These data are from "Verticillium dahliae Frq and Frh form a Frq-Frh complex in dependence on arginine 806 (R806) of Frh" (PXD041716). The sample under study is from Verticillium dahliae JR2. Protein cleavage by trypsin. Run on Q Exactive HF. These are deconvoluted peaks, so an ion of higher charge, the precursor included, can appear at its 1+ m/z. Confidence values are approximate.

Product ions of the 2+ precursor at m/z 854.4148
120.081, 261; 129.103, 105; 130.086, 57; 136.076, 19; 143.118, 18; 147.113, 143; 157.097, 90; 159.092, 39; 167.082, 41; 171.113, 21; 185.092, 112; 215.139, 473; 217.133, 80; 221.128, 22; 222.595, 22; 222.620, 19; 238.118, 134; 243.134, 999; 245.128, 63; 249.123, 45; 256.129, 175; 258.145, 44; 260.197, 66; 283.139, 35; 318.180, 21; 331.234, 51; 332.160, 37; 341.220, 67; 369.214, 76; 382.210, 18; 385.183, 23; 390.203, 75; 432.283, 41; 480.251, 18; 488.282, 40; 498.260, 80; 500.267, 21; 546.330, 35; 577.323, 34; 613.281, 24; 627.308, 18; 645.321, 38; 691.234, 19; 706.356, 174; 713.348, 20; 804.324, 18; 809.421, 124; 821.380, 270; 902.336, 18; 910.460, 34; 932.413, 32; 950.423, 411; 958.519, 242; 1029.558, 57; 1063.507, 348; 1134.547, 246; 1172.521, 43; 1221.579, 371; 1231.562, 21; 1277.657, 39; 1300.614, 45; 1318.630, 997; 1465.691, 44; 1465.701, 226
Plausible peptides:
#1 LEFPSALEDC[Carbamidomethyl]NTAIK - 99%
Mods: carbamidomethylation on C10
Formula: C74H118N18O26S
Calculated mass: 1706.8185 Da
Precursor mass error: -2.0 ppm
Matched intensity: 83%
Bonds covered: 13 of 14
Residues the ladder does not order: L1-E2
Labelled peaks:
Imm-F	120.08
y1-H2O+	129.10
y1-NH3+	130.09
y1+	147.11
int(PS-CO)	157.10
int(PS-H2O)	167.08
int(PS)	185.09
a2+	215.14
int(FP-CO)	217.13
int(PSA-H2O)	238.12
b2+	243.13
int(FP)	245.13
int(PSA)	256.13
y2+	260.20
y3+	331.23
int(FPS)	332.16
int(PSAL)	369.21
b3+	390.20
y4+	432.28
y5+	546.33
int(PSALED)	613.28
b6-H2O+	627.31
b6+	645.32
y6+	706.36
y7+	821.38
y8-H2O+	932.41
y8+	950.42
y9+	1063.51
y10+	1134.55
y11+	1221.58
y12-H2O+	1300.61
y12+	1318.63
y13+	1465.70